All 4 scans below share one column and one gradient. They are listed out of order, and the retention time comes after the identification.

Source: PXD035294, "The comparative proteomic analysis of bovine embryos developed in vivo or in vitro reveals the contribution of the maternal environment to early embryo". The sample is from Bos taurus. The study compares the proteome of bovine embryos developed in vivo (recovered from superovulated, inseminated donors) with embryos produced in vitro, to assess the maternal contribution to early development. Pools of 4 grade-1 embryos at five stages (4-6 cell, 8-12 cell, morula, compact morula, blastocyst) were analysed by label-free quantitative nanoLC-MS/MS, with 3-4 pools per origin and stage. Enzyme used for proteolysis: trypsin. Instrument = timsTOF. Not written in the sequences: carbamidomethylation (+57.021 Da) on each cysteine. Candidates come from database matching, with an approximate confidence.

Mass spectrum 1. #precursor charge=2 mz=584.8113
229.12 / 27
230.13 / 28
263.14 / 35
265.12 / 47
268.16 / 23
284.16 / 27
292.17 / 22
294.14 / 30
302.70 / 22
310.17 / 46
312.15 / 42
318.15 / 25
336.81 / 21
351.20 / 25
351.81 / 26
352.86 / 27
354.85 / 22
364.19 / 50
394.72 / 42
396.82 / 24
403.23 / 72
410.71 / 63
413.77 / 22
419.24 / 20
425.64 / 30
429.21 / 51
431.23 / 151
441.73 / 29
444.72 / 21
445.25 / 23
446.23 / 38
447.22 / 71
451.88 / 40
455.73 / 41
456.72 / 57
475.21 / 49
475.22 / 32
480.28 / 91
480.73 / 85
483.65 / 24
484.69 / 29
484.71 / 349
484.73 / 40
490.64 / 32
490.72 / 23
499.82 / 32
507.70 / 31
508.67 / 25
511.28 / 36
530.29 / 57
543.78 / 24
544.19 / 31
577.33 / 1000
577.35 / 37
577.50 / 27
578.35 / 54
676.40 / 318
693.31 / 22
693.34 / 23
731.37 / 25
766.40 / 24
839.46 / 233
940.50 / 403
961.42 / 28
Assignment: EVTYVPGLYK
Conf.: 0.99
Peak annotations:
b2	229.12
internal YV	263.14
internal TY	265.12
internal PGL	268.16
y2	310.17
b3-H2O	312.15
internal PGLY	431.23
b4-H2O	475.21
y4	480.28
y9-H2O++	511.28
y5	577.33
y6	676.40
y7	839.46
y8	940.50
tR = 49.7 min

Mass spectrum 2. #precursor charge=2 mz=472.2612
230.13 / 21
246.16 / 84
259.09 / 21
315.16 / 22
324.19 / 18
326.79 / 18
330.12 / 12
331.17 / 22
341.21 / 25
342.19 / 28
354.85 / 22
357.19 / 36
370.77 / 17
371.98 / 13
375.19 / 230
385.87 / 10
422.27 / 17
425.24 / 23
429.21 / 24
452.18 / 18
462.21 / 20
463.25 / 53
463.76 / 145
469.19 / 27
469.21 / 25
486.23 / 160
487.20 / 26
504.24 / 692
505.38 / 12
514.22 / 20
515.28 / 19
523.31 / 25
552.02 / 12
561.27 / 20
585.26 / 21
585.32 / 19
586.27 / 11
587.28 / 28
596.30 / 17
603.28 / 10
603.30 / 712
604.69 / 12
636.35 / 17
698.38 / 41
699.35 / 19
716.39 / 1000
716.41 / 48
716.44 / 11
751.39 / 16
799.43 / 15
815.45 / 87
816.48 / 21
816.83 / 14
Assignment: QVLVEEAR
Conf.: 0.99
Peak annotations:
y2	246.16
internal EE	259.09
b3-NH3	324.19
b3	341.21
y3-H2O	357.19
y3	375.19
b4-H2O	422.27
precursor-H2O++	463.25
y4-H2O	486.23
y4-NH3	487.20
y4	504.24
y5-NH3	586.27
y5	603.30
b6	698.38
y6-NH3	699.35
y6	716.39
b7-H2O	751.39
y7	815.45
tR = 17.2 min

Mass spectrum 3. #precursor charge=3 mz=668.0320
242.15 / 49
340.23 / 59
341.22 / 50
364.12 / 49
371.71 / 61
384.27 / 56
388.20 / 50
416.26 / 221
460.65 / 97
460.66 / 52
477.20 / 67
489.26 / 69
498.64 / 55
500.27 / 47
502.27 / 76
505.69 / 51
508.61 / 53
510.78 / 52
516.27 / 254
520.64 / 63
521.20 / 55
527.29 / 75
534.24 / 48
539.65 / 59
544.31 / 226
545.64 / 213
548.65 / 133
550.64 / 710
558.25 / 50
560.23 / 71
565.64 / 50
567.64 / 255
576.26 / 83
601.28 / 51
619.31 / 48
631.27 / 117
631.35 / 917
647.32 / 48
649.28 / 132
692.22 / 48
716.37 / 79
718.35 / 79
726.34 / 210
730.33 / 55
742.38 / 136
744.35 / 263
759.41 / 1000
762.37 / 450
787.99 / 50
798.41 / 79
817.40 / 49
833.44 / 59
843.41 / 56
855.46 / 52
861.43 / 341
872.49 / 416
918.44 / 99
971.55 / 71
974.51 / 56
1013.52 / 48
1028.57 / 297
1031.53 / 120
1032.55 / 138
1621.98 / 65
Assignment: LTM(+15.99)DLTAVLGVLQSQQLR
Conf.: 0.99
Peak annotations:
y3	416.26
b4	477.20
y4-NH3	527.29
y4	544.31
y5	631.35
y6-NH3	742.38
b7-H2O	744.35
y6	759.41
b7	762.37
b8-H2O	843.41
y7-NH3	855.46
b8	861.43
y7	872.49
y8	971.55
b9	974.51
b10-H2O	1013.52
y9	1028.57
b10	1031.53
tR = 91.3 min

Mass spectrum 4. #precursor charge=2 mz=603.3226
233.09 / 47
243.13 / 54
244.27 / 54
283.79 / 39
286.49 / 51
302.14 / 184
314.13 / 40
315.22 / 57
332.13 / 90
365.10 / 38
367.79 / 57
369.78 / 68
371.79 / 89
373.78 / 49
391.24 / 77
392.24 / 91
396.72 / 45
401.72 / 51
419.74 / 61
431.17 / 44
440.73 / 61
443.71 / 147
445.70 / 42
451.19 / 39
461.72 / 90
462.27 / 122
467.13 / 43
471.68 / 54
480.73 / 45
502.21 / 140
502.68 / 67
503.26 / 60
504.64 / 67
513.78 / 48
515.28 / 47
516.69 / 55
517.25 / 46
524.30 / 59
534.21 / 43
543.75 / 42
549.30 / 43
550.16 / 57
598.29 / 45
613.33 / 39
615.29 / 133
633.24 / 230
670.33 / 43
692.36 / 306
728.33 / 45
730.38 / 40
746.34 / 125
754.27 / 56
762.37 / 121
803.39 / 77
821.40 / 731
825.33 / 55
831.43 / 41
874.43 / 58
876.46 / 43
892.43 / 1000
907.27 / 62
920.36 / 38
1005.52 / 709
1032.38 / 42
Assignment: SILAETEAMLK
Conf.: 0.99
Peak annotations:
internal EAM	332.13
y3	391.24
internal AETE	431.17
y4	462.27
y9++	503.26
y6	692.36
y7-H2O	803.39
y7	821.40
y8-H2O	874.43
y8	892.43
y9	1005.52
tR = 70.8 min